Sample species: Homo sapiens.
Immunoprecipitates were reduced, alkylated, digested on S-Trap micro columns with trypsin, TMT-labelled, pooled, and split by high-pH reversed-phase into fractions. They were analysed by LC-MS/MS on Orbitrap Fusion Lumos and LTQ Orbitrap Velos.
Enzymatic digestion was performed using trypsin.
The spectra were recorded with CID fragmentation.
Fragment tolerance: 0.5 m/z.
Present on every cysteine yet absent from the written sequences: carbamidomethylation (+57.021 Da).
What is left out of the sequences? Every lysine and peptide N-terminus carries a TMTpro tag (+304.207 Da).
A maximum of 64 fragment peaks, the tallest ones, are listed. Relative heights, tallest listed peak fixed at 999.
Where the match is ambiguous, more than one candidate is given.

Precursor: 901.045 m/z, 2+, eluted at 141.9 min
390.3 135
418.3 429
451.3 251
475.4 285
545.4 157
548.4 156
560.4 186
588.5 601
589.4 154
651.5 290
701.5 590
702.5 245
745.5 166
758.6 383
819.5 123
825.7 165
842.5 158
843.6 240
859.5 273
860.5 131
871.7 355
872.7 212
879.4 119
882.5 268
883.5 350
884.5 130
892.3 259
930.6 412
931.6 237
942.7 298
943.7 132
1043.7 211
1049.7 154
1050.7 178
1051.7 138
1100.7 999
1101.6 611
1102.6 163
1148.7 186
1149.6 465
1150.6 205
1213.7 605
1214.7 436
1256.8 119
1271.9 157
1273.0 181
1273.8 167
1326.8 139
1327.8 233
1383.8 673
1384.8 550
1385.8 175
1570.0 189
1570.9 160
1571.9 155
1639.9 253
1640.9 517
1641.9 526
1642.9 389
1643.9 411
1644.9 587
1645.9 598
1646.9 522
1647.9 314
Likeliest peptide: LGLLGLANSLAIEGR (prob. 99%)
Mods: only the fixed ones
Formula: C74[13C]7H142N20[15N]2O23
Calculated monoisotopic mass: 1800.0794 Da
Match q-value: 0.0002
Order not fixed by the main ion series: S9-L10, I12-E13, G14-R15
Peak identities: 545.4 = y5 | 745.5 = y7 | 859.5 = y8 | 930.6 = y9 | 1043.7 = y10 | 1100.7 = y11 | 1213.7 = y12 | 1326.8 = y13 | 1383.8 = y14 | 418.3 = b1 | 475.4 = b2 | 588.5 = b3 | 701.5 = b4 | 758.6 = b5 | 871.7 = b6 | 942.7 = b7 | 1256.8 = b10 | 1327.8 = b11 | 1570.0 = b13 | 842.5 = y8-NH3 | 390.3 = a1 | 560.4 = a3 | 843.6 = a6 | 892.3 = precursor-H2O 2+ | 589.4 = b3 isotope | 702.5 = b4 isotope | 860.5 = y8 isotope | 872.7 = b6 isotope | 931.6 = y9 isotope | 943.7 = b7 isotope | 1101.6 = y11 isotope | 1214.7 = y12 isotope | 1384.8 = y14 isotope | 1570.9 = b13 isotope